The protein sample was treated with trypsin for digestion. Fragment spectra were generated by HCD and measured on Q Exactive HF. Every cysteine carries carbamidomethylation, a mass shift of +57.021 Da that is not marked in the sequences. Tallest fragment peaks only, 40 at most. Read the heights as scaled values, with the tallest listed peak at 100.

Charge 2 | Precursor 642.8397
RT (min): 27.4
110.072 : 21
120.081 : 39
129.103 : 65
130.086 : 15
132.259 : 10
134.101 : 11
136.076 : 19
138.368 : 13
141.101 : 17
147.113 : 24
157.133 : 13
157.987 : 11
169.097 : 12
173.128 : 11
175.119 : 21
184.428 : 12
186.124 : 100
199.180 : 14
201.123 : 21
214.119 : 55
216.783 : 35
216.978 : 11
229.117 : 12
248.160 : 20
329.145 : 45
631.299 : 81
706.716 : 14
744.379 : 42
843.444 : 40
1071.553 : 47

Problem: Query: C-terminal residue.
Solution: R, that is, arginine.

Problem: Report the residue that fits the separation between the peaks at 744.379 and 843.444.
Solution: The gap comes to 99.065. The residue that fits is valine (V), residue mass 99.068.

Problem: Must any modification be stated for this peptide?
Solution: No reportable modification.

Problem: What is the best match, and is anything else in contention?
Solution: NVDIVIPMNNR (confident, 99%)

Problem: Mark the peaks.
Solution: 175.119 [y1]; 186.124 [a2]; 201.123 [int DI-CO]; 214.119 [b2]; 229.117 [int DI]; 329.145 [b3]; 631.299 [y5]; 744.379 [y6]; 843.444 [y7]; 1071.553 [y9]

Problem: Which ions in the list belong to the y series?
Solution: y1, y5, y6, y7 and y9.

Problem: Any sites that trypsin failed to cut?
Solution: None.

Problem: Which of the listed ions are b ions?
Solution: b2 and b3.

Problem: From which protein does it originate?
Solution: Small ribosomal subunit protein uS2 (H312_01630, A0A059F1D3), residues 155 to 165.